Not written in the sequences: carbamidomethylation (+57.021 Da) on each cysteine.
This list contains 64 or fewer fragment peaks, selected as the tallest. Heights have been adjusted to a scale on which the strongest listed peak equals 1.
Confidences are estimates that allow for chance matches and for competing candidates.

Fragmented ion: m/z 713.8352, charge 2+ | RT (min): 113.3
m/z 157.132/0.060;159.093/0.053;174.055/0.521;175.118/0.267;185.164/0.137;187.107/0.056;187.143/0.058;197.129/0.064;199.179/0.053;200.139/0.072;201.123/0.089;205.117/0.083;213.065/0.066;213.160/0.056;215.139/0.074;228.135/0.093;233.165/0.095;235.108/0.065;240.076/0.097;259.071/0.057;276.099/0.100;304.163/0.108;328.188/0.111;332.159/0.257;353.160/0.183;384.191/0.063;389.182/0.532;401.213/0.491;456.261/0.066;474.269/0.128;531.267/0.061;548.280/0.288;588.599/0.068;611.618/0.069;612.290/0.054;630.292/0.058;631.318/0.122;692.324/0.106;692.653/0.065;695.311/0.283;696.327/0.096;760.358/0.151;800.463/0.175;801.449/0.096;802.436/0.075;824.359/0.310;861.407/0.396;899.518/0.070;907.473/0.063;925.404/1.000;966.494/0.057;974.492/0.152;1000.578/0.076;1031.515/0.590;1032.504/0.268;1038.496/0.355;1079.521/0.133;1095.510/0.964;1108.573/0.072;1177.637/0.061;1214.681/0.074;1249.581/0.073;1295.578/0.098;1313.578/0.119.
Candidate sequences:
1. LW(+31.99)GLTEM(+15.99)FPER [strong, 90%]
Calculated monoisotopic mass: 1425.6599 Da
Error: -2.8 ppm
Cleavages seen: 10 of 10
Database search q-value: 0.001
Assignments:
- y1, 175.118
- y2, 304.163
- y3, 401.213
- y4, 548.280
- y5, 695.311
- y6, 824.359
- y7, 925.404
- y8, 1038.496
- y9, 1095.510
- y10, 1313.578
- b2, 332.159
- b3, 389.182
- y3-NH3, 384.191
- y5-CH4SO, 631.318
- y6-CH4SO, 760.358
- y7-CH4SO, 861.407
- y8-CH4SO, 974.492
- y9-CH4SO, 1031.515
- y10-CH4SO, 1249.581
- y10-H2O, 1295.578
- internal LT-CO, 187.143
- internal LT-H2O, 197.129
- internal LT, 215.139
- internal W(+31.99)G, 276.099
- Imm-W, 159.093

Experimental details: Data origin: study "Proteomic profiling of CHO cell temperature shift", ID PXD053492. The sample material stems from Cricetulus griseus. The study asks how lowering culture temperature changes the proteome of a monoclonal antibody-producing CHO-K1 cell line. Shake-flask cultures were grown at 37 °C, and after 48 h some flasks were shifted to 31 °C while the others stayed at 37 °C. Cells were sampled for label-free LC-MS/MS proteomics. Recorded for this sample: strain: CHO-K1 (monoclonal antibody producing); material: cells; medium: SFM-II; treatment: 37 °C (no shift). Peptides were produced with trypsin as the protease. The spectra come from Orbitrap Eclipse, and fragmentation was by HCD.